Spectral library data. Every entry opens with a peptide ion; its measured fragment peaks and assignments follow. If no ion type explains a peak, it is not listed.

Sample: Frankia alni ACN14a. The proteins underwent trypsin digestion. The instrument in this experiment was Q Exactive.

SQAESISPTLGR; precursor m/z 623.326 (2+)
86.097 : 22 <L/I immonium>;
101.071 : 6 <Q immonium>;
102.055 : 8 <E immonium>;
112.087 : 5 <R-NH3 immonium>;
173.092 : 4 <internal AE-CO>;
175.119 : 28 <y(1)>;
183.113 : 3 <internal SI-H2O>;
188.104 : 2 <a(2)>;
198.087 : 5 <b(2)-H2O>;
199.072 : 13 <b(2)-NH3>;
201.087 : 8 <internal AE>;
201.124 : 5 <internal SI>;
216.098 : 100 <b(2)>;
232.141 : 7 <y(2)>;
270.109 : 9 <b(3)-NH3>;
287.135 : 34 <b(3)>;
399.151 : 6 <b(4)-NH3>;
416.178 : 6 <b(4)>;
526.301 : 2 <y(5)-NH3>;
543.326 : 26 <y(5)>;
613.331 : 3 <y(6)-NH3>;
630.357 : 65 <y(6)>;
743.444 : 22 <y(7)>;
830.473 : 59 <y(8)>;
941.505 : 6 <y(9)-H2O>;
959.516 : 34 <y(9)>;
1012.544 : 5 <y(10)-H2O>;
1030.554 : 71 <y(10)>
Est. probability: 99%

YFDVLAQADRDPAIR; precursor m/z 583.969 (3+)
136.076 : 94 <Y immonium>;
157.134 : 2 <internal LA-CO>;
158.093 : 2 <y(1)-NH3>;
169.097 : 2 <internal PA>;
175.119 : 20 <y(1)>;
185.128 : 2 <internal LA>;
187.108 : 5 <internal DV-CO>;
215.103 : 4 <internal DV>;
263.105 : 3 <internal FD>;
271.176 : 2 <y(2)-NH3>;
272.134 : 3 <internal DR>;
283.144 : 56 <a(2)>;
311.139 : 9 <b(2)>;
328.188 : 3 <internal DVL>;
362.172 : 2 <internal FDV>;
364.214 : 11 <y(6) 2+>;
426.165 : 14 <b(3)>;
439.269 : 3 <y(4)-NH3>;
456.293 : 100 <y(4)>;
521.275 : 3 <y(9) 2+>;
556.794 : 14 <y(10) 2+>;
613.336 : 23 <y(11) 2+>;
662.871 : 19 <y(12) 2+>;
720.384 : 60 <y(13) 2+>;
727.425 : 2 <y(6)>;
793.919 : 21 <y(14) 2+>;
896.465 : 4 <y(8)-NH3>;
913.488 : 2 <y(8)>;
1024.522 : 3 <y(9)-NH3>;
1095.553 : 3 <y(10)-NH3>
Est. probability: 99%

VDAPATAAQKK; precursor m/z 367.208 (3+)
84.082 : 24 <K-NH3 immonium>;
129.102 : 45 <y(1)-H2O>;
130.087 : 9 <y(1)-NH3>;
147.113 : 21 <y(1)>;
187.107 : 23 <a(2)>;
215.103 : 28 <b(2)>;
240.135 : 15 <internal APA>;
252.135 : 4 <internal PAT-H2O>;
270.147 : 4 <internal PAT>;
275.208 : 9 <y(2)>;
314.692 : 5 <y(6)-H2O 2+>;
386.240 : 4 <y(3)-NH3>;
398.738 : 34 <y(8)-H2O 2+>;
407.743 : 100 <y(8) 2+>;
474.305 : 17 <y(4)>;
540.282 : 4 <internal PATAAQ>;
545.339 : 23 <y(5)>;
646.389 : 40 <y(6)>;
717.426 : 39 <y(7)>;
814.483 : 16 <y(8)>
Est. probability: 99%

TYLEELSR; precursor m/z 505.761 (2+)
74.061 : 4 <a(1)>;
84.045 : 1 <E-H2O immonium>;
86.097 : 13 <L/I immonium>;
112.087 : 1 <R-NH3 immonium>;
136.076 : 12 <Y immonium>;
158.092 : 1 <y(1)-NH3>;
175.119 : 8 <y(1)>;
215.139 : 3 <internal LE-CO>;
237.123 : 100 <a(2)>;
243.134 : 5 <internal LE>;
245.126 : 2 <y(2)-NH3>;
249.160 : 4 <internal YL-CO>;
262.152 : 3 <y(2)>;
265.118 : 26 <b(2)>;
277.155 : 2 <internal YL>;
358.209 : 1 <y(3)-NH3>;
372.175 : 3 <internal LEE>;
375.236 : 7 <y(3)>;
378.203 : 1 <b(3)>;
486.267 : 2 <y(4)-H2O>;
615.309 : 4 <y(5)-H2O>;
633.320 : 30 <y(5)>;
728.390 : 1 <y(6)-H2O>;
729.383 : 1 <y(6)-NH3>;
746.404 : 63 <y(6)>;
909.469 : 3 <y(7)>
Est. probability: 99%

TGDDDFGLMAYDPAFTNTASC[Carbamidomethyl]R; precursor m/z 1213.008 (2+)
175.119 : 4 <y(1)>;
274.103 : 2 <b(3)>;
318.181 : 2 <internal FGL>;
320.124 : 2 <internal DFG>;
335.149 : 2 <y(2)>;
371.119 : 1 <b(4)-H2O>;
389.130 : 4 <b(4)>;
403.110 : 2 <internal GDDD>;
422.181 : 5 <y(3)>;
433.211 : 1 <internal DFGL>;
435.151 : 2 <internal DDFG>;
486.147 : 6 <b(5)-H2O>;
493.219 : 4 <y(4)>;
504.158 : 6 <b(5)>;
594.266 : 4 <y(5)>;
633.213 : 4 <b(6)-H2O>;
690.235 : 9 <b(7)-H2O>;
793.335 : 4 <a(8)>;
803.321 : 9 <b(8)-H2O>;
809.357 : 11 <y(7)>;
821.332 : 7 <b(8)>;
934.362 : 4 <b(9)-H2O>;
952.367 : 3 <b(9)>;
956.425 : 8 <y(8)>;
1005.395 : 3 <b(10)-H2O>;
1023.405 : 2 <b(10)>;
1027.462 : 3 <y(9)>;
1106.506 : 3 <y(10)-H2O>;
1107.493 : 4 <y(10)-NH3>;
1124.516 : 100 <y(10)>;
1221.534 : 1 <y(11)-H2O>;
1222.516 : 2 <y(11)-NH3>;
1239.542 : 23 <y(11)>;
1402.607 : 23 <y(12)>;
1456.618 : 1 <y(13)-NH3>;
1473.645 : 27 <y(13)>;
1604.685 : 25 <y(14)>;
1717.771 : 5 <y(15)>;
1774.796 : 10 <y(16)>
Est. probability: 99%